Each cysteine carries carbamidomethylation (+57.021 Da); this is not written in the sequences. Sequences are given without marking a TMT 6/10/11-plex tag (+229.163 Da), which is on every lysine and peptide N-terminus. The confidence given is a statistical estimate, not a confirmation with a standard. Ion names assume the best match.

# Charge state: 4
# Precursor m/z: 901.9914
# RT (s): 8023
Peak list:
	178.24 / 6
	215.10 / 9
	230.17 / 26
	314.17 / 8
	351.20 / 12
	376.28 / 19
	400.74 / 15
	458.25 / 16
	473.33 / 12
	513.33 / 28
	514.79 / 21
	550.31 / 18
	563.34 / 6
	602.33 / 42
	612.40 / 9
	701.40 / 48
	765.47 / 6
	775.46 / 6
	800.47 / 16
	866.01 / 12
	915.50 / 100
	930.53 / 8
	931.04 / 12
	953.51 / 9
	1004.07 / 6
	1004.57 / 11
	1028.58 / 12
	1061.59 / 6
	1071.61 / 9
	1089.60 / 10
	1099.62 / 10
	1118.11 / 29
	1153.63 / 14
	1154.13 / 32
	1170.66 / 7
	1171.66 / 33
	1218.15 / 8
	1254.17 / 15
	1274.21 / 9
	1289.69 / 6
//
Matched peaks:
376.28,y1
513.33,y2
612.40,y3
775.46,y4
1171.66,y8
866.01,y11(2+)
930.53,y12(2+)
1004.07,y13(2+)
1089.60,y15(2+)
1118.11,y16(2+)
1153.63,y17(2+)
1218.15,y18(2+)
602.33,b4
701.40,b5
800.47,b6
915.50,b7
1028.58,b8
1099.62,b9
1170.66,b10
215.10,internal-VD
314.17,internal-VVD
230.17,tag ion
931.04,y12(2+) 13C
1004.57,y13(2+) 13C
1154.13,y17(2+) 13C
Matches:
1. EGSVVVDLAAEAGGNFETTKPGELYVHK (prob. 99%)
Mods: only the fixed ones | Chemical formula: C153[13C]12H261N36[15N]3O50 | Mass error: -0.8 ppm | Intensity explained: 76% | Bond coverage: 18 of 27 | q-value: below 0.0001 | From protein: proton-translocating NAD(P)(+) transhydrogenase (NNT, A0ABI7ZK95) | Residues: 341-368 | Residues whose order the peaks leave open: E1-V4, G14-N15, T18-K20, P21-L24

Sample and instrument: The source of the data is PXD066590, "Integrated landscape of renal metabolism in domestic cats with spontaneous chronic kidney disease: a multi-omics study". This one is from Felis catus. Experimental condition: material: kidney medulla. The digest was prepared with trypsin. Mass spectrometer: Orbitrap Fusion Lumos.